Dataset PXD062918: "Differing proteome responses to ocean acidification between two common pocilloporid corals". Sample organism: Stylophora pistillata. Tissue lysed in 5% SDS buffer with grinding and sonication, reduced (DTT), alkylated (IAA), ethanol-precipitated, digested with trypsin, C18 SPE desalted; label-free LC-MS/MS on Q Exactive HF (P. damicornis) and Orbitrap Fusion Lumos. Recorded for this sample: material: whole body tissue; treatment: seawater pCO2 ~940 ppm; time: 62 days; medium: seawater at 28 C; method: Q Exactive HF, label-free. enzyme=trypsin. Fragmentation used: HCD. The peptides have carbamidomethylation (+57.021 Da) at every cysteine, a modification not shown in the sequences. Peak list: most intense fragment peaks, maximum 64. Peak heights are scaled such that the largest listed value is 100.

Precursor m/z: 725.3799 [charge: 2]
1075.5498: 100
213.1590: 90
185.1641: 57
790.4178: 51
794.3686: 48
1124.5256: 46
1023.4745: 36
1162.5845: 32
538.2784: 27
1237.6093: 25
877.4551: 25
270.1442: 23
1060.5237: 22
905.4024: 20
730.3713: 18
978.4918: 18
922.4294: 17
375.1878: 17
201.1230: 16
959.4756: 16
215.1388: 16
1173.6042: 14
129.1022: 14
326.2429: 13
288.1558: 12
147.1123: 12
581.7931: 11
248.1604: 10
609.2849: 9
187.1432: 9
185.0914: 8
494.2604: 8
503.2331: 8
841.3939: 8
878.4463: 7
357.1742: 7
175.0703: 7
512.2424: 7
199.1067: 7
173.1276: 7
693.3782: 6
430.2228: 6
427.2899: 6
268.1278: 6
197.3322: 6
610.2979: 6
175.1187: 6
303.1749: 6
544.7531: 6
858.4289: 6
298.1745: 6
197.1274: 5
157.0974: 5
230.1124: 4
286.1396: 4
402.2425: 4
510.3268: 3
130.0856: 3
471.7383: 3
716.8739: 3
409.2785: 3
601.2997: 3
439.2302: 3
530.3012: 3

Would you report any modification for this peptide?
Yes. To be listed: oxidation on M10.

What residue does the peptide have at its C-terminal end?
Lysine, symbol K.

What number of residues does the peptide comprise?
Length: 13 residues.

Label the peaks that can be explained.
213.1590 → b2+
185.1641 → a2+
794.3686 → y7+
1124.5256 → y10+
1023.4745 → y9+
1237.6093 → y11+
1060.5237 → y10-CH4SO+
905.4024 → y8-NH3+
730.3713 → y7-CH4SO+
922.4294 → y8+
201.1230 → internal VT
959.4756 → y9-CH4SO+
215.1388 → internal LT
1173.6042 → y11-CH4SO+
129.1022 → y1-H2O+
326.2429 → b3+
147.1123 → y1+
248.1604 → y2+
609.2849 → y5+
187.1432 → internal LT-CO
494.2604 → y4+
503.2331 → y9-H2O++
512.2424 → y9++
173.1276 → internal VT-CO
693.3782 → precursor-CH4SO++
427.2899 → b4+
610.2979 → y11-H2O++
858.4289 → y8-CH4SO+
197.1274 → internal LT-H2O
230.1124 → internal TQ
510.3268 → b5-H2O+
130.0856 → y1-NH3+
716.8739 → precursor-NH3++
409.2785 → b4-H2O+

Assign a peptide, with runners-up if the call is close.
1. VLLTTQGQDM[Oxidation]VTK	0.90

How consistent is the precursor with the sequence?
Referenced to the computed m/z of 725.3845, the error is -6.4 ppm.

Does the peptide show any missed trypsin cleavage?
Missed cleavages: none.

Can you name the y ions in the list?
y1, y2, y4, y5, y7, y8, y9, y10 and y11.

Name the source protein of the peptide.
Dynein heavy chain, cytoplasmic (Dync1h1, A0A2B4SQK7), residues 4382 to 4394.